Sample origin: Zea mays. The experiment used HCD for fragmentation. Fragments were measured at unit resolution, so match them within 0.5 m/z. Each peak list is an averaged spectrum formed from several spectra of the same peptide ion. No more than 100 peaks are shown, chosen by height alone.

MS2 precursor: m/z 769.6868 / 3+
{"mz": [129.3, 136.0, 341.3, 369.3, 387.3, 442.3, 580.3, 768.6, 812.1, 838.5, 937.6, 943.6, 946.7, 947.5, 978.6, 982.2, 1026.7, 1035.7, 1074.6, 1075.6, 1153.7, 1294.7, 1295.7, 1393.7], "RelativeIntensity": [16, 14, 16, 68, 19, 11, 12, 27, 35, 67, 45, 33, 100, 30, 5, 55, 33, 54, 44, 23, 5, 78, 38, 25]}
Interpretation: SDAAAGPDSAAVGYHVAGGPSYMR
Estimated confidence: 90%
Close rivals: none in contention
Mods: none; Molecular formula: C98H147N29O34S; Calculated monoisotopic mass: 2306.0386 Da; Intensity explained: 63%; Cleavages seen: 9 of 23; Order not fixed by the main ion series: S1-A4, G6-P7, S9-A11, G13-Y14, A17-R24
Explained peaks:
838.5 y8
937.6 y9
1074.6 y10
1294.7 y12
1393.7 y13
812.1 y16^2
580.3 y17^3
946.7 y19^2
982.2 y20^2
136.0 immonium Y
1075.6 y10 isotope
1295.7 y12 isotope